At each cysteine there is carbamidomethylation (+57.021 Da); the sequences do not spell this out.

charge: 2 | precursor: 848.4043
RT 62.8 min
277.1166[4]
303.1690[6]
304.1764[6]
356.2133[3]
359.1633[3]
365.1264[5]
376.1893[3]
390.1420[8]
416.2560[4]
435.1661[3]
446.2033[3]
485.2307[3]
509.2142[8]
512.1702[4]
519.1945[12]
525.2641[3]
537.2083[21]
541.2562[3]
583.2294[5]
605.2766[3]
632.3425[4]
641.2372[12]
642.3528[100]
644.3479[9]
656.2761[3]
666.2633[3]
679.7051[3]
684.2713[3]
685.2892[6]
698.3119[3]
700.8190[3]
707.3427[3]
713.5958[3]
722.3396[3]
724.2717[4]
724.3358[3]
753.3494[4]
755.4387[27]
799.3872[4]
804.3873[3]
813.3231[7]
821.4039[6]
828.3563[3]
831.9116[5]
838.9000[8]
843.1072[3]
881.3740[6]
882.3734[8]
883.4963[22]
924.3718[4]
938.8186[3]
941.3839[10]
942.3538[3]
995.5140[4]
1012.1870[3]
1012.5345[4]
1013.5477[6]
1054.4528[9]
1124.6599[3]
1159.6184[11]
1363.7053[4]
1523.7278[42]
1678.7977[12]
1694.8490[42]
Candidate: TACGFFEQLPEIQR
Confidence in the match: 99%
Chemical formula: C75H114N20O23S; Calculated monoisotopic mass: 1694.8086 Da; Precursor mass error: -8.6 ppm; Bonds covered: 9 of 13
Peak labels:
277.1166	int(FE)
365.1264	int(CGF)
390.1420	b4
416.2560	y3
509.2142	a5
519.1945	b5-H2O
537.2083	b5
642.3528	y5
666.2633	b6-H2O
684.2713	b6
753.3494	y12-H2O++
755.4387	y6
813.3231	b7
883.4963	y7
924.3718	b8-NH3
941.3839	b8
995.5140	y8-NH3
1012.5345	y8
1054.4528	b9
1159.6184	y9
1363.7053	y11
1523.7278	y12

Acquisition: The proteins had been digested by trypsin.